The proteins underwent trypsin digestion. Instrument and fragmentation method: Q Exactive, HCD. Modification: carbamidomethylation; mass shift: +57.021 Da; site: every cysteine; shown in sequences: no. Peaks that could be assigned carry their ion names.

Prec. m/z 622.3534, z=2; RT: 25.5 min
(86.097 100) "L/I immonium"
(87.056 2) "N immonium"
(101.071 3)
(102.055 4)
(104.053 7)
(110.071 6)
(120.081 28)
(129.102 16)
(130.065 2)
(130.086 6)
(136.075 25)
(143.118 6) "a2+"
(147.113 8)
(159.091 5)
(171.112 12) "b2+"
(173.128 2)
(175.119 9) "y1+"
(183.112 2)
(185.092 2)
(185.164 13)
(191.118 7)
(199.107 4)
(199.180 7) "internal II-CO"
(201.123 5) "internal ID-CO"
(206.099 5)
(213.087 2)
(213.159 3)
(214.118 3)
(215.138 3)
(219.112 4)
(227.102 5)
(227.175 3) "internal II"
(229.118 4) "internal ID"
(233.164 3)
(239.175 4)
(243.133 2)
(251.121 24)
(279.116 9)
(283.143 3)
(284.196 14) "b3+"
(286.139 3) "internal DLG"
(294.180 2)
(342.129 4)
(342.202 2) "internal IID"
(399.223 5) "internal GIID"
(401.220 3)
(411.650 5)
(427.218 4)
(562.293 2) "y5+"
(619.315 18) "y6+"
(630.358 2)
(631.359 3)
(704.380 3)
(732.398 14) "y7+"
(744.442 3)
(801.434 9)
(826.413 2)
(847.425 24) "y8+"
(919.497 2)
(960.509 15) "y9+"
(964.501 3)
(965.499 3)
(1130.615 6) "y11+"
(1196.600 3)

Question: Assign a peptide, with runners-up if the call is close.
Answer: IGIIDLGSNSVR
ID confidence: 0.99
Runners-up: -

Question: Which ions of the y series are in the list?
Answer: y1, y5, y6, y7, y8, y9 and y11.

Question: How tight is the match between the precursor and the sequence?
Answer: The computed m/z is 622.3539; the error is therefore -0.8 ppm.

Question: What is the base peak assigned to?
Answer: The signal at m/z 86.097 is annotated L/I immonium: the immonium ion of leucine or isoleucine.

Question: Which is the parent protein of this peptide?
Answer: Ppx/GppA phosphatase (Cthe_2578, A3DIJ9, Acetivibrio thermocellus), residues 5 to 16.